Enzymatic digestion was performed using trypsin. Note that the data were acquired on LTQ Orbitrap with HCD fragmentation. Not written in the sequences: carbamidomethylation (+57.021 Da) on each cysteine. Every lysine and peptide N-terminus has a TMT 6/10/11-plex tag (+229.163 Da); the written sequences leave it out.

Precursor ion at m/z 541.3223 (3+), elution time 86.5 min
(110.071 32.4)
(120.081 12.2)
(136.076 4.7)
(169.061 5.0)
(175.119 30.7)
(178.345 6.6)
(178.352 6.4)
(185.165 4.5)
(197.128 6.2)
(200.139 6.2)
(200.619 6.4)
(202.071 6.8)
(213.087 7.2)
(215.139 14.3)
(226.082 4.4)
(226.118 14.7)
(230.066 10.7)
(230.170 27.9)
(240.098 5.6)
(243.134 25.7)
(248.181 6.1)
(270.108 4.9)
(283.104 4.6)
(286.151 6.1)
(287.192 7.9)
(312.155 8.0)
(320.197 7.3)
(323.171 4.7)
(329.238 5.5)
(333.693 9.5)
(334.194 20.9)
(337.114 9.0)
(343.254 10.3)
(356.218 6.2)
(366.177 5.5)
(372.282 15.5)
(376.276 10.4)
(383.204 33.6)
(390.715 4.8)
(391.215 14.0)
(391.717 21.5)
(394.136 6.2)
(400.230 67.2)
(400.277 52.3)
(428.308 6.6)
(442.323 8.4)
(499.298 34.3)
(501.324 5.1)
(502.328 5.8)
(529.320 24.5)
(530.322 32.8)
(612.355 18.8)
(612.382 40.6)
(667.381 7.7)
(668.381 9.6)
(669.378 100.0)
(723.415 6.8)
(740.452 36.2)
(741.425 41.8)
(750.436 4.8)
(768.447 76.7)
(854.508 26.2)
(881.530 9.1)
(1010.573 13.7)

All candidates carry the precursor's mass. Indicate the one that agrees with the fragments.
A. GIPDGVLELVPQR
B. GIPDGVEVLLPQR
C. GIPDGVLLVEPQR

Answer: A

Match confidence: 0.99
Annotation:
* 669.378 = b5
* 768.447 = b6
* 400.230 = y3
* 400.277 = b2
* 741.425 = y6
* 612.382 = y5
* 740.452 = a6
* 499.298 = y4
* 383.204 = y3-NH3
* 175.119 = y1
* 230.170 = intact tag
* 854.508 = y7
* 243.134 = int LE
* 612.355 = b4
* 372.282 = a2
* 226.118 = int PQ
* 215.139 = int LE-CO
* 1010.573 = b8
* 668.381 = y12^2+
* 881.530 = b7
* 287.192 = b1
* 213.087 = int PD
* 723.415 = y6-H2O
* 200.619 = y3^2+
* 197.128 = int VP
* 356.218 = int LEL
* 286.151 = y2-NH3
* 270.108 = int PDG
* 750.436 = b6-H2O